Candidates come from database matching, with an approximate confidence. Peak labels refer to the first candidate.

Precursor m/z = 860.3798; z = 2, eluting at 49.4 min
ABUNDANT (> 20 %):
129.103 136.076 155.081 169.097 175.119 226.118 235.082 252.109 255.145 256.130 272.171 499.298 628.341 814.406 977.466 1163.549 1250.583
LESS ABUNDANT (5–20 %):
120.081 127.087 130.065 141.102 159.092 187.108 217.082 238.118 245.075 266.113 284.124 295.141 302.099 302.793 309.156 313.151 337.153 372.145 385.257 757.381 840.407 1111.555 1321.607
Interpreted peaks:
y1: 175.119
y2: 272.171
y3: 385.257
y4: 499.298
y5: 628.341
y6: 757.381
y7: 814.406
y8: 977.466
y9: 1163.549
y10: 1250.583
y11: 1321.607
b2: 245.075
b3: 302.099
y2-NH3: 255.145
a2: 217.082
internal GP-CO: 127.087
internal PA-CO: 141.102
internal GP: 155.081
internal PA: 169.097
internal GPA: 226.118
internal PAS-H2O: 238.118
internal PAS: 256.130
internal EGP-H2O: 266.113
internal EGP: 284.124
internal GPAS: 313.151
immonium Y: 136.076
immonium W: 159.092
Proposed peptide: DEGPASWYGEENLPR [0.90]
PTMs: none | Theoretical neutral mass: 1718.7536 Da | Backbone bonds with an ion: 13 of 14 | Cleavage: one end was not made by the enzyme | Order not shown by the fragments: D1-E2

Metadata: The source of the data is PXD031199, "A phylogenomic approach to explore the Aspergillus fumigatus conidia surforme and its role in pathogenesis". The sample: material: conidial surface peptides (trypsin shaving); medium: potato dextrose agar. Proteins were cut into peptides with trypsin. Acquisition was done on Q Exactive HF.